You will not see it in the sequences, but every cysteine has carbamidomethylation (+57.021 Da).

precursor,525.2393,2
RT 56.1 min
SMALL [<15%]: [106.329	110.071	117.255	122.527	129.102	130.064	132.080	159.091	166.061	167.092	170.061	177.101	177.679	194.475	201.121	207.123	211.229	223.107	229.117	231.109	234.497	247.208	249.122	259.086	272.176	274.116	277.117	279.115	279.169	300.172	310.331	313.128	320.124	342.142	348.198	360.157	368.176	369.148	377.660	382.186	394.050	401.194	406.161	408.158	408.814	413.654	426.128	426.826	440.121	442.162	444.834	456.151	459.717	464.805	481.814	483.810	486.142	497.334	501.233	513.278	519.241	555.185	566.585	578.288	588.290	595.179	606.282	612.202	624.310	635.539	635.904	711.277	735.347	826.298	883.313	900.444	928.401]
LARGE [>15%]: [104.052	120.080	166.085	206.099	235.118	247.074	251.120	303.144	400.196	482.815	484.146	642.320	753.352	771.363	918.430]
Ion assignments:
ion	m/z
y1 +F	166.085
y2 +H	303.144
y3 +P	400.196
y4 +L	513.278
y5 +E	642.320
y6 +E	771.363
y7 +F	918.430
y7²⁺	459.717
b2 +MF	279.115
b3 +E	408.158
y3-H2O	382.186
y5-H2O	624.310
y6-H2O	753.352
a2	251.120
PH-CO internal	207.123
PH internal	235.118
FE-CO internal	249.122
FE internal	277.117
FEE internal	406.161
FEEL internal	519.241
Imm-M	104.052
Imm-H	110.071
Imm-F	120.080
Best candidate: MFEELPHF [secure, 99%]
Modifications: none | Elemental formula: C50H68N10O13S | Monoisotopic mass: 1048.4688 Da | Intensity explained: 64% | Species: Homo sapiens | Precursor neutral mass: 1048.464 Da | Order not fixed by the main ion series: none

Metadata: This sample is of Homo sapiens origin. The peptide ions were fragmented by HCD.